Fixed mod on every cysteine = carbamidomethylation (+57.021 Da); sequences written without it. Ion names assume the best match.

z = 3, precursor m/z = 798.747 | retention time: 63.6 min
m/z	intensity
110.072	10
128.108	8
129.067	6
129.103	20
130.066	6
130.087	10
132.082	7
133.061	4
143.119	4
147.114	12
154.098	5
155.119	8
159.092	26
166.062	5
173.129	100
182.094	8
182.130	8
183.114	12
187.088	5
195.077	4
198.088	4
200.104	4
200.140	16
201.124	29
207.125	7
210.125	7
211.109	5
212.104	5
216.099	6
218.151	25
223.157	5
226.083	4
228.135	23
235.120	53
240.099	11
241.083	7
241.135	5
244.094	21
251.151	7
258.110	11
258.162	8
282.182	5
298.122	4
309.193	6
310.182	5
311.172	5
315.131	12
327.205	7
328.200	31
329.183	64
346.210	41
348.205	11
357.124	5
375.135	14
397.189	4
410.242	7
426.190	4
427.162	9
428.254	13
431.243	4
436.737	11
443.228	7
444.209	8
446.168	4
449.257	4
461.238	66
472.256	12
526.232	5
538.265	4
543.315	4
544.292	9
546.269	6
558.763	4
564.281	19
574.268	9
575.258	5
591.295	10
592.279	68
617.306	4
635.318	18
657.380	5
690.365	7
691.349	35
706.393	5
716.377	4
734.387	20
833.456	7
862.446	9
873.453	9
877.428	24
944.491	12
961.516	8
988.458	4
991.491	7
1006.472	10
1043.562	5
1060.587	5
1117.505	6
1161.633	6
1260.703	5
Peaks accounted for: 147.114 = y1 +K | 218.151 = y2 +A | 346.210 = y3 +Q | 461.238 = y4 +N(deam) | 592.279 = y5 +M | 691.349 = y6 +V | 877.428 = y7 +W | 1006.472 = y8 +E | 617.306 = y10 2+ +VQ | 201.124 = b2 +TV | 329.183 = b3 +Q | 428.254 = b4 +V | 1161.633 = b11 | 1260.703 = b12 +V | 129.103 = y1-H2O | 130.087 = y1-NH3 | 200.140 = y2-H2O | 328.200 = y3-H2O | 443.228 = y4-H2O | 444.209 = y4-NH3 | 575.258 = y5-NH3 | 988.458 = y8-H2O | 1117.505 = y9-NH3 | 558.763 = y9-H2O 2+ | 183.114 = b2-H2O | 311.172 = b3-H2O | 410.242 = b4-H2O | 173.129 = a2 | 200.104 = QA internal | 207.125 = PH-CO internal | 216.099 = N(deam)Q-CO internal | 223.157 = HI-CO internal | 228.135 = VQ internal | 235.120 = PH internal | 240.099 = QE-H2O internal | 244.094 = N(deam)Q internal | 251.151 = HI internal | 258.110 = QE internal | 315.131 = N(deam)QA internal | 327.205 = VQV internal | 348.205 = PHI internal | 375.135 = MN(deam)Q internal | 564.281 = PHITD internal | 635.318 = PHITDA internal | 110.072 = immonium H | 159.092 = immonium W
Suggested sequence: TVQVVPHITDAVQEWVMN(deam)QAK
Conf.: 95%
Modifications: deamidation on N18; Intensity explained: 72%; Bond coverage: 13 of 20; Taxon: Homo sapiens; Measured neutral mass: 2393.219 Da

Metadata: The analysed material came from Homo sapiens. The proteins underwent trypsin digestion. The experiment used HCD for fragmentation.